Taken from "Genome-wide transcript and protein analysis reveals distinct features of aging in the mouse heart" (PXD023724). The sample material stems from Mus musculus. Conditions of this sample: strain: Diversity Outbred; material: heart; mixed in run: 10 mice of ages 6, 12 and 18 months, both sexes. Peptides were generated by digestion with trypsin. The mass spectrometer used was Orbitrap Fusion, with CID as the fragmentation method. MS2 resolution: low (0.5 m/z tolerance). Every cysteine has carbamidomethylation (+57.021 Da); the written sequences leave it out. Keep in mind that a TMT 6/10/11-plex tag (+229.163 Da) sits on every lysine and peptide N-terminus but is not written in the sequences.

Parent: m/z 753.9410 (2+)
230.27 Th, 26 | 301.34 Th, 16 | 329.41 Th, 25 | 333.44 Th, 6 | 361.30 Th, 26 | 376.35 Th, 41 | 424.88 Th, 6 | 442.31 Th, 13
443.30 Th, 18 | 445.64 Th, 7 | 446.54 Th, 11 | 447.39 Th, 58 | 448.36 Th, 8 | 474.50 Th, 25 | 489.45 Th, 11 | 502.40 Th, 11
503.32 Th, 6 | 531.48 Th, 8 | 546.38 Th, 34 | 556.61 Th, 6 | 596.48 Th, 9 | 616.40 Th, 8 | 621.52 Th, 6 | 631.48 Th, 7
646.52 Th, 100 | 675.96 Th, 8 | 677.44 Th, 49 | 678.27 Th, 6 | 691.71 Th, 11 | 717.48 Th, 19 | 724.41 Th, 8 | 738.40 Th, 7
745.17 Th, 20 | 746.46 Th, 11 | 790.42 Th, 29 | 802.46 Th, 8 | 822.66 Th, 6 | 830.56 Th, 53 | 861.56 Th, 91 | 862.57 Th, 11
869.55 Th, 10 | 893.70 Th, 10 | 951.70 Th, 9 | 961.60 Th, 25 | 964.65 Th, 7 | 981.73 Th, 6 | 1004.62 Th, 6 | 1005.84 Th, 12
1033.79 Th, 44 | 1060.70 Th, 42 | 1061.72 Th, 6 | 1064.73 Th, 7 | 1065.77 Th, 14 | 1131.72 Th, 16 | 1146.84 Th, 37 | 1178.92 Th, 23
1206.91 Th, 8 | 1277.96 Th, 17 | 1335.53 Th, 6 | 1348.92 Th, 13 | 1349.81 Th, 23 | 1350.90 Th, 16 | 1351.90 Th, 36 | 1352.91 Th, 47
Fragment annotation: 333.44: a1, 361.30: b1, 376.35: y1, 446.54: a2, 447.39: y2, 448.36: y2 iso1, 474.50: b2, 531.48: b3, 546.38: y3, 646.52: b4, 677.44: y4, 678.27: y4 iso1, 717.48: b5, 745.17: precursor-H2O++, 790.42: y5, 830.56: b6, 861.56: y6, 862.57: y6 iso1, 961.60: b7, 1033.79: y8, 1060.70: b8, 1061.72: b8 iso1, 1131.72: b9, 1146.84: y9
Proposed sequence: MLGDAIMVAK
Certainty: confident
Modifications: only the fixed ones
Mass error: -2.7 ppm
Intensity explained: 60%
Protein: Atypical kinase COQ8A, mitochondrial (Coq8a, Q60936)
Protein positions: 4-13
Taxon: Mus musculus
Observed mass: 1505.867 Da
Specificity: one end was not made by the enzyme